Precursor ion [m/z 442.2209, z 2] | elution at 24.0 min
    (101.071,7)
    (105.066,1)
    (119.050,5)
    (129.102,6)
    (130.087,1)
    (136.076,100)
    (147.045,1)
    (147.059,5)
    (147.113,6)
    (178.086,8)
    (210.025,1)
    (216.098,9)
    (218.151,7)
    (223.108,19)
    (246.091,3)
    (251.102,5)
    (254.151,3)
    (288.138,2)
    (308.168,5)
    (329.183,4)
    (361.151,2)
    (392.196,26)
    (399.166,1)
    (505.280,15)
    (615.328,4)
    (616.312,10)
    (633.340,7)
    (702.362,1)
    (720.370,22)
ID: YSQQMVK
Confidence: firm, 98%
PTMs: none | Formula: C38H62N10O12S | Calculated monoisotopic mass: 882.4269 Da | Mass error: +0.3 ppm | Cleavages seen: 4 of 6 | Protein match: Transformation/transcription domain-associated protein (TRRAP, Q9Y4A5) | Residues: 305-311
What each peak is: 147.113 y1+, 505.280 y4+, 633.340 y5+, 720.370 y6+, 251.102 b2+, 129.102 y1-H2O+, 130.087 y1-NH3+, 616.312 y5-NH3+, 702.362 y6-H2O+, 361.151 b3-H2O+, 223.108 a2+, 216.098 internal SQ, 101.071 Imm-Q, 136.076 Imm-Y

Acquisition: Biological source: Homo sapiens. Conditions of this sample: run type: fraction series; material: kidney cortex biopsy, pooled; fraction: gel slice 24. Peptides were produced with trypsin as the protease. The instrument was Q Exactive HF.